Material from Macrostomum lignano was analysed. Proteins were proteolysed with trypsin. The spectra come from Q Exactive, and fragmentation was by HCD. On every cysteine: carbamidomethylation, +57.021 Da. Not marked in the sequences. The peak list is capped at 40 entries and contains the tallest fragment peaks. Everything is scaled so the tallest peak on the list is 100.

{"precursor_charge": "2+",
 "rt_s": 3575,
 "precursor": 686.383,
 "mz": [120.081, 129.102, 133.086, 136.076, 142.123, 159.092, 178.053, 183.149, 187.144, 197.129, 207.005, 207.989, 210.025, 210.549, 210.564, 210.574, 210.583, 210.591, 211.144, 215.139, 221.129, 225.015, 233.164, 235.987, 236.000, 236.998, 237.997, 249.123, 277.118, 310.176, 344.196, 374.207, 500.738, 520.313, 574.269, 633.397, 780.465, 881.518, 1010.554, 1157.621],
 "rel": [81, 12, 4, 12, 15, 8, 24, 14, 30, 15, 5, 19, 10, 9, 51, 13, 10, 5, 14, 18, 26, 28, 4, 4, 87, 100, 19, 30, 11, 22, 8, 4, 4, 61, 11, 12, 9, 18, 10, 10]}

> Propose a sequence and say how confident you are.
1. ITFETFLPIYK: 0.99

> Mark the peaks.
310.18 is y2+ | 520.31 is y4+ | 633.40 is y5+ | 780.47 is y6+ | 881.52 is y7+ | 1010.55 is y8+ | 1157.62 is y9+ | 215.14 is b2+ | 129.10 is y1-H2O+ | 197.13 is b2-H2O+ | 344.20 is b3-H2O+ | 187.14 is a2+ | 374.21 is int PIY | 120.08 is imm F | 136.08 is imm Y